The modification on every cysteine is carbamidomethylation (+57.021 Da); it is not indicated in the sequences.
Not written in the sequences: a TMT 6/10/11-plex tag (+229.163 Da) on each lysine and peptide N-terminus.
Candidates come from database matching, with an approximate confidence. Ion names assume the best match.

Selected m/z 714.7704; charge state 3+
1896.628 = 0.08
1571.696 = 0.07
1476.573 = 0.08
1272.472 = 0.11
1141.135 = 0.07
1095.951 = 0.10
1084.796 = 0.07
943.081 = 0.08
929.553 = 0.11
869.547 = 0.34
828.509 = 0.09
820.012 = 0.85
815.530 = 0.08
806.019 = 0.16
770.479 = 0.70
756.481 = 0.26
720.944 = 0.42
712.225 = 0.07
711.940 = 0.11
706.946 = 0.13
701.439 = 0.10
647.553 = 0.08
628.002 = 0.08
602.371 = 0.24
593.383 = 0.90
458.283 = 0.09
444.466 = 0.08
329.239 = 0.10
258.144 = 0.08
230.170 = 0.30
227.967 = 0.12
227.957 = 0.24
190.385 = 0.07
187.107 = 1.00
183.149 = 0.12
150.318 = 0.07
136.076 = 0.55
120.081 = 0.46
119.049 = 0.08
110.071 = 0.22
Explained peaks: [(187.107, "y(2)"), (258.144, "y(3)"), (329.239, "b(1)"), (458.283, "b(2)"), (828.509, "b(6)"), (593.383, "b(7)++"), (720.944, "b(10)++"), (770.479, "b(11)++"), (820.012, "b(12)++"), (869.547, "b(13)++"), (943.081, "b(14)++"), (711.940, "b(10)-H2O++"), (120.081, "immonium F"), (230.170, "tag ion")]
First choice: VETGVLKPGTVVVFAPA [almost certain]
Mods: only the fixed ones
Share of listed intensity explained: 62%
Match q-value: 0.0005
Protein: Elongation factor 1-alpha 1 (eEF1alpha1, P08736)
Organism: Drosophila melanogaster
Measured neutral mass: 2141.289 Da
Cleavage: one end was not made by the enzyme
Order not shown by the fragments: T3-L6, P8-T10, P16-A17

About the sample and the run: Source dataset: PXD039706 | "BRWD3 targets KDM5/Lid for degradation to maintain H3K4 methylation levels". Species: Drosophila melanogaster. Experimental condition: material: embryos; time: 18-24 h after egg laying; extract: anti-HA immunoprecipitation; mixed conditions: BRWD3-HA IP and Oregon-R control IP, 3 replicates each. Digest: trypsin. Spectra from Orbitrap Fusion, fragmentation method HCD.